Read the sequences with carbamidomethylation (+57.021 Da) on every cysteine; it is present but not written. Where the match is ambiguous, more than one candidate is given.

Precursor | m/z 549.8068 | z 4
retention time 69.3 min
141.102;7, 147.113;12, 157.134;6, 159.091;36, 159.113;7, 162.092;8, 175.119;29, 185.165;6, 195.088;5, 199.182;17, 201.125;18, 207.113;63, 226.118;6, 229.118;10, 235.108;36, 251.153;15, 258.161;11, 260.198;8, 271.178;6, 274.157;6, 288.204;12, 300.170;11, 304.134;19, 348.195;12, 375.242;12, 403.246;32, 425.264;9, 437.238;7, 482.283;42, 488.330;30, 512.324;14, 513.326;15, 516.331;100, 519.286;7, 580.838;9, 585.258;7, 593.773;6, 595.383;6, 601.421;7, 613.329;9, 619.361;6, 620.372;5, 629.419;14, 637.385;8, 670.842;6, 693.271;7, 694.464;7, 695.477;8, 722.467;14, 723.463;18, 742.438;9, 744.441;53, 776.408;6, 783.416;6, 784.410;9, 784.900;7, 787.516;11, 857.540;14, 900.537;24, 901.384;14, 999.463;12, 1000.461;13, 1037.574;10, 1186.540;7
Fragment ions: 175.12 (y1) | 288.20 (y2) | 425.26 (y3) | 482.28 (y4) | 742.44 (y6) | 1037.57 (y9) | 519.29 (y9 2+) | 613.33 (y11 2+) | 784.41 (y14 2+) | 403.25 (b3) | 516.33 (b4) | 629.42 (b5) | 744.44 (b6) | 857.54 (b7) | 271.18 (y2-NH3) | 601.42 (a5)
Top candidate: RVFLIDLNSTHGTFLGHIR
ID confidence: 99%
PTMs: none | Formula: C100H158N30O26 | Monoisotopic mass: 2195.1964 Da | Mass error: +0.8 ppm | Matched intensity: 37% | Cleavages seen: 12 of 18 | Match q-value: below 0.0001 | Protein match: Nuclear inhibitor of protein phosphatase 1 (PPP1R8, Q28147) | Position in protein: 82-100

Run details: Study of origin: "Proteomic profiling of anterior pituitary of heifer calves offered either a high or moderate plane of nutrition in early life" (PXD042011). Source species: Bos taurus. The sample: material: anterior pituitary; treatment: high plane of nutrition; time: 21 weeks of age. Enzyme: trypsin. How were the spectra acquired? On Q Exactive HF, using HCD.